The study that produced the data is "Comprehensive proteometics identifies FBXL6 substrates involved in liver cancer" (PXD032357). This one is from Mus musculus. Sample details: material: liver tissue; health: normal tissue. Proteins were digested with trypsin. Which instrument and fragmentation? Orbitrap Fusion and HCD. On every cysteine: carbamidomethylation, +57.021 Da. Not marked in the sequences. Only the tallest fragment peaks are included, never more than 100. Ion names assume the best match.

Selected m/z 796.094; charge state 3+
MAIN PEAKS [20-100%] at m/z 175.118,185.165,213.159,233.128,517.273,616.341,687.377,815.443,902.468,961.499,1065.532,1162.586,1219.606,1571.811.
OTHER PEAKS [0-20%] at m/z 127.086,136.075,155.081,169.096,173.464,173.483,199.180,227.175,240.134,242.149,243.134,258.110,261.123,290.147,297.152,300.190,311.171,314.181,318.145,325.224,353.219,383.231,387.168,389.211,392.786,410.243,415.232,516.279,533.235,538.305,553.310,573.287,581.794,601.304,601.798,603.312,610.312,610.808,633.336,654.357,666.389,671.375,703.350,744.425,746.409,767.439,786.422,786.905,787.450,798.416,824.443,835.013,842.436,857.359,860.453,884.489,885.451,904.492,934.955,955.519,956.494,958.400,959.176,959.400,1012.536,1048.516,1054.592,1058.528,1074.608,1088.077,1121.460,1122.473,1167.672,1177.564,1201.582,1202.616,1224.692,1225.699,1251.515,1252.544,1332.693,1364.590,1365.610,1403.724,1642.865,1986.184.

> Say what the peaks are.
175.118 = y1 | 290.147 = y2 | 389.211 = y3 | 517.273 = y4 | 616.341 = y5 | 687.377 = y6 | 815.443 = y7 | 902.468 = y8 | 1065.532 = y9 | 1162.586 = y10 | 581.794 = y10++ | 1219.606 = y11 | 610.312 = y11++ | 1332.693 = y12 | 1403.724 = y13 | 1571.811 = y15 | 1642.865 = y16 | 213.159 = b2 | 300.190 = b3 | 744.425 = b6 | 1054.592 = b10 | 1167.672 = b11 | 1224.692 = b12 | 786.422 = b15++ | 798.416 = y7-NH3 | 885.451 = y8-NH3 | 1048.516 = y9-NH3 | 573.287 = y10-NH3++ | 1201.582 = y11-H2O | 601.304 = y11-H2O++ | 601.798 = y11-NH3++ | 383.231 = b4-H2O | 185.165 = a2 | 127.086 = int(GP-CO) | 155.081 = int(GP) | 169.096 = int(AP) | 233.128 = int(PY-CO) | 240.134 = int(APA) | 242.149 = int(AIG) | 261.123 = int(PY) | 311.171 = int(APAA) | 314.181 = int(K[GG]A) | 318.145 = int(GPY) | 353.219 = int(PAAI) | 410.243 = int(PAAIG) | 415.232 = int(TK[GG]A) | 516.279 = int(TTK[GG]A) | 136.075 = Imm-Y | 610.808 = y11++ isotope | 1225.699 = b12 isotope

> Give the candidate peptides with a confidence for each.
VISTTK[GG]APAAIGPYSQAVQVDR [secure]

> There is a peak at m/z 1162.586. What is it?
That's y10 at m/z 1162.586, in other words the last 10 residues (PYSQAVQVDR), charge 1+.

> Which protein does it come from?
2-iminobutanoate/2-iminopropanoate deaminase (Rida, P52760), residues 8 to 29.

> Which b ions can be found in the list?
b2, b3, b6, b10, b11, b12 and b15.